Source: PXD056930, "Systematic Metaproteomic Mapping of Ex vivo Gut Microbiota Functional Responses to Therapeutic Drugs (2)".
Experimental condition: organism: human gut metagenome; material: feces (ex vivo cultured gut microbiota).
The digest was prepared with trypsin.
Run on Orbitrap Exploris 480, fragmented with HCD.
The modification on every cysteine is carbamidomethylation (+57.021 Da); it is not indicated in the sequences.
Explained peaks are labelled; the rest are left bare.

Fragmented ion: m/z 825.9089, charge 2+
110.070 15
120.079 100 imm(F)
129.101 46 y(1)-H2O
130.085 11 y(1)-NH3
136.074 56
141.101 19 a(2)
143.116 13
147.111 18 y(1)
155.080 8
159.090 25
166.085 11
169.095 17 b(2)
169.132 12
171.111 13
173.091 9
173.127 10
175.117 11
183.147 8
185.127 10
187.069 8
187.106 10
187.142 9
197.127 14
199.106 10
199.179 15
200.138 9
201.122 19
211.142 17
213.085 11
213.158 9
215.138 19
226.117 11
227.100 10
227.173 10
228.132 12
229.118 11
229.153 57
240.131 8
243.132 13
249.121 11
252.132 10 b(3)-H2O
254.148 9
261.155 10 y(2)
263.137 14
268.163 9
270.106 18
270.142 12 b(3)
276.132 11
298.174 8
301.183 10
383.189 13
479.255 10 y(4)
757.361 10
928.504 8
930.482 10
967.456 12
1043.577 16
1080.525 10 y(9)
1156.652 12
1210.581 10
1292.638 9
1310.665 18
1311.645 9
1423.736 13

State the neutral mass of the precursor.
1649.803 Da, which is the difference m/z − 1.00728 multiplied by 2.

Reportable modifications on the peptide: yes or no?
No reportable modification.

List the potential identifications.
APTATEIEDMLFANK [very strong]

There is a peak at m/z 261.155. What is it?
The peak at m/z 261.155 belongs to y(2), i.e. the last 2 residues (NK), charge 1+.

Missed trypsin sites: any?
No missed cleavages.

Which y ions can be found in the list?
y1, y2, y4 and y9.

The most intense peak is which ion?
Peak at m/z 120.079, assigned imm(F): the immonium ion of phenylalanine.